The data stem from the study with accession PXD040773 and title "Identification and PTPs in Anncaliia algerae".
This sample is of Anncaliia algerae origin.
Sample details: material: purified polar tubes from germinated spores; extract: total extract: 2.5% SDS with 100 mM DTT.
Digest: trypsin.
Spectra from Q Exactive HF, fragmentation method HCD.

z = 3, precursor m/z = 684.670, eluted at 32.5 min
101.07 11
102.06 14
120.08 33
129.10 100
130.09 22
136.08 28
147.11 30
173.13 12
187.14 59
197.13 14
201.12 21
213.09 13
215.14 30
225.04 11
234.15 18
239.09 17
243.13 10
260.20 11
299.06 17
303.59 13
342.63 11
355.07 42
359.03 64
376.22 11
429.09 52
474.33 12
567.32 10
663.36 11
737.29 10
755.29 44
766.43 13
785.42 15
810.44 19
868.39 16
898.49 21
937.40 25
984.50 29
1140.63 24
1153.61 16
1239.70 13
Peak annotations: immonium E = 102.06; y1-H2O = 129.10; y1-NH3 = 130.09; immonium Y = 136.08; y1 = 147.11; y3++ = 187.14; y2 = 260.20; b6++ = 342.63; y4 = 474.33; b7-H2O = 737.29; b7 = 755.29; y6 = 766.43; b8 = 868.39; b9-H2O = 937.40; y8 = 984.50
Proposed sequence: HSSNEEALSISMYETIIK
Certainty: 99%
Molecular formula: C88H142N22O32S | Theoretical neutral mass: 2050.9881 Da | Cleavages seen: 9 of 17 | Order not shown by the fragments: H1-E6, S9-I10, S11-M12, Y13-E14